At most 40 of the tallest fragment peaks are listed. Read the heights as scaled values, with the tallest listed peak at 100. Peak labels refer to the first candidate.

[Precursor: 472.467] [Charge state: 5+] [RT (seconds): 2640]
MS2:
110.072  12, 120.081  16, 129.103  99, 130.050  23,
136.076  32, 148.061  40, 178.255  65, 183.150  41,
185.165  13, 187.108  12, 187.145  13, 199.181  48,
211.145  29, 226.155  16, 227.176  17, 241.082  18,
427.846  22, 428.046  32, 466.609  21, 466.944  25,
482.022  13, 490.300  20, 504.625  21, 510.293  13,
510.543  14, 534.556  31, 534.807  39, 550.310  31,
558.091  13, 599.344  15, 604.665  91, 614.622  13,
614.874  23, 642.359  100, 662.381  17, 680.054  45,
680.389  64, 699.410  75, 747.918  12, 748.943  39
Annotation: b13^2+ at 699.41, y1 at 148.06, b14^2+ at 748.94, b13^3+ iso1 at 466.94, y1-H2O at 130.05, b13^3+ at 466.61
Proposed peptide: ASRLKSILKLDGDVLMKDVQE (60%); or something else (40%)

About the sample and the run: Source species: Homo sapiens. The study examines how ACAD10 and ACAD11 metabolize 4-hydroxy fatty acids and how ACAD10 is internally cleaved during maturation. This dataset contains proteomic analysis of HA-tagged ACAD10 pulled down from HepG2 cells, used to map the internal cleavage site of ACAD10 by searching with trypsin or GluC (semi-specific) digestion settings. Recorded for this sample: material: cell lysate affinity pull-down; extract: anti-HA pull-down. Proteins were subjected to digestion with Glu-C. Setup: Orbitrap Fusion Lumos, HCD.